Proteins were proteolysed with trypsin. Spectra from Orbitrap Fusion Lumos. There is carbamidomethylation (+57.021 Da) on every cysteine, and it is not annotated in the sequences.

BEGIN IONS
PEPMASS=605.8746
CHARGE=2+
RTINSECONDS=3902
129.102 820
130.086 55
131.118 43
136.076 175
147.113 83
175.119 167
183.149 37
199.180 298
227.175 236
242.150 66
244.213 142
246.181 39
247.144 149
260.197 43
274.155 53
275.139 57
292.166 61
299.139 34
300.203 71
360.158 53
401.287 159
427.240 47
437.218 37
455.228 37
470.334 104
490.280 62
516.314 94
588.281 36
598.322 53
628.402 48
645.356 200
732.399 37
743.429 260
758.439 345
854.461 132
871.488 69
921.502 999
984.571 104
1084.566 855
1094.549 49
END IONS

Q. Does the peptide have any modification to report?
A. Yes, the peptide has deamidation on N5.

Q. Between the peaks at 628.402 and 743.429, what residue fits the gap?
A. The difference is 115.027, which corresponds to asparagine (N) with deamidation, residue mass 115.027.

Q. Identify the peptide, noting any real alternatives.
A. LLLQN(+0.98)GTPIIK (confidence 99%)

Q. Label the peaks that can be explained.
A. {"y1-H2O": 129.102, "y1-NH3": 130.086, "y1": 147.113, "a2": 199.180, "b2": 227.175, "y2": 260.197, "y8-H2O 2+": 427.240, "y4": 470.334, "y6": 628.402, "y7": 743.429, "y8-NH3": 854.461, "y8": 871.488, "y9": 984.571}